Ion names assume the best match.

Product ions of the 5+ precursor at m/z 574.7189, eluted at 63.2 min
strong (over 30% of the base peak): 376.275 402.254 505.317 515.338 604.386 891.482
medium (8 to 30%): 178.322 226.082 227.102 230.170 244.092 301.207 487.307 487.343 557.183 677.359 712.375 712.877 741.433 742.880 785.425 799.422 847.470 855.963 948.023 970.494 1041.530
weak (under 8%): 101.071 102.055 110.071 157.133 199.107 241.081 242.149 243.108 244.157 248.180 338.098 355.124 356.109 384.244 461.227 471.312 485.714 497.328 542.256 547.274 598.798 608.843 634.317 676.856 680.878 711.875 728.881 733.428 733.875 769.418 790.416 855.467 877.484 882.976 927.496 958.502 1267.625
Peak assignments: immonium Q at 101.071; immonium E at 102.055; internal PE-CO at 199.107; internal NE-H2O at 226.082; internal PE at 227.102; tag ion at 230.170; internal IQ at 242.149; internal QN at 243.108; internal NE at 244.092; y2-H2O++ at 244.157; b1 at 301.207; y1 at 376.275; b2-H2O at 384.244; b2 at 402.254; y2-H2O at 487.307; a3 at 487.343; b3-H2O at 497.328; y2 at 505.317; b3 at 515.338; y3 at 604.386; y4 at 733.428; b12-H2O++ at 733.875; b5 at 741.433; b12++ at 742.880; b13-H2O++ at 790.416; b13++ at 799.422; y5 at 847.470; b14++ at 855.963; b15-NH3++ at 882.976; b15++ at 891.482; b7 at 927.496; b16++ at 948.023; y6-NH3 at 958.502
Proposed peptide: [TMT6plex]-ATLPEADGERQSILAIQNEVEK[TMT6plex], probability 0.99
Modifications: a TMT 6/10/11-plex tag on the N-terminus and a TMT 6/10/11-plex tag on K22
Precursor error: -0.6 ppm
Matched intensity: 73%
Cleavages seen: 15 of 21
Protein match: Alpha-actinin-2 (Actn2, Q9JI91)
Protein positions: 563-584
Protein's organism: Mus musculus
Precursor neutral mass: 2868.558 Da

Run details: In terms of species, the sample is from Mus musculus. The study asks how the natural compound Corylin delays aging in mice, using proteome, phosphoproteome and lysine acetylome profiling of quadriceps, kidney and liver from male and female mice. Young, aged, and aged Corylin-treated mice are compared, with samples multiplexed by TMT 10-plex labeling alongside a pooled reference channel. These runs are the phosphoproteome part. Conditions of this sample: strain: C57BL/6J; material: quadriceps muscle; extract: TiO2 phosphopeptide enrichment (acetyl-lysine flow-through); sex: female; mixed groups: young, aged, aged + Corylin, pooled reference. Enzymatic digestion was performed using trypsin. For these measurements the instrument was Orbitrap Fusion Lumos.